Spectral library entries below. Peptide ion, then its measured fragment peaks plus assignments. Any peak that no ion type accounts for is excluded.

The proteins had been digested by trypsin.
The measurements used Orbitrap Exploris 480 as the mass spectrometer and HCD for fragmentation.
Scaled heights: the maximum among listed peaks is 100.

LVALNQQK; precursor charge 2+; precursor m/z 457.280
m/z=129.103, h=42, label=y1-H2O;
m/z=130.087, h=11, label=y1-NH3;
m/z=143.119, h=7, label=internal VA-CO;
m/z=147.114, h=16, label=y1;
m/z=171.113, h=3, label=internal VA;
m/z=185.166, h=75, label=a2;
m/z=213.161, h=25, label=b2;
m/z=243.112, h=5, label=internal NQ;
m/z=275.174, h=5, label=y2;
m/z=284.199, h=5, label=b3;
m/z=403.232, h=3, label=y3;
m/z=427.234, h=6, label=internal ALNQ;
m/z=448.269, h=3, label=prec-H2O 2+;
m/z=500.248, h=5, label=y4-NH3;
m/z=517.276, h=17, label=y4;
m/z=630.359, h=16, label=y5;
m/z=684.373, h=8, label=y6-NH3;
m/z=701.398, h=100, label=y6;
m/z=800.468, h=15, label=y7
Probability correct: 99%

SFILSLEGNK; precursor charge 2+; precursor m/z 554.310
m/z=120.081, h=21, label=imm F;
m/z=129.103, h=15, label=y1-H2O;
m/z=147.114, h=5, label=y1;
m/z=173.130, h=4, label=internal LS-CO;
m/z=199.182, h=11, label=internal IL-CO;
m/z=201.125, h=5, label=internal LS;
m/z=207.114, h=100, label=a2;
m/z=227.177, h=6, label=internal IL;
m/z=235.109, h=63, label=b2;
m/z=243.134, h=2, label=internal LE;
m/z=261.159, h=7, label=y2;
m/z=318.179, h=20, label=y3;
m/z=348.193, h=17, label=b3;
m/z=429.216, h=5, label=y4-H2O;
m/z=447.224, h=9, label=y4;
m/z=560.305, h=12, label=y5;
m/z=647.340, h=61, label=y6;
m/z=742.413, h=3, label=y7-H2O;
m/z=760.424, h=63, label=y7;
m/z=873.508, h=42, label=y8
Probability correct: 99%

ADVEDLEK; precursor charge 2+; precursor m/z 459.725
m/z=102.055, h=4, label=imm E;
m/z=129.102, h=11, label=y1-H2O;
m/z=130.087, h=4, label=y1-NH3;
m/z=147.113, h=12, label=y1;
m/z=159.077, h=39, label=a2;
m/z=187.072, h=40, label=b2;
m/z=187.106, h=14, label=internal DV-CO;
m/z=201.124, h=9, label=internal VE-CO;
m/z=215.103, h=4, label=internal DV;
m/z=229.119, h=10, label=internal VE;
m/z=245.077, h=4, label=internal ED;
m/z=258.145, h=13, label=a3;
m/z=276.155, h=19, label=y2;
m/z=286.141, h=5, label=b3;
m/z=344.146, h=12, label=internal DVE;
m/z=358.162, h=7, label=internal EDL;
m/z=366.693, h=9, label=y6 2+;
m/z=371.231, h=3, label=y3-H2O;
m/z=389.240, h=19, label=y3;
m/z=457.230, h=4, label=internal VEDL;
m/z=504.268, h=43, label=y4;
m/z=615.300, h=18, label=y5-H2O;
m/z=633.310, h=88, label=y5;
m/z=732.379, h=100, label=y6;
m/z=829.396, h=5, label=y7-H2O;
m/z=847.406, h=53, label=y7
Probability correct: 99%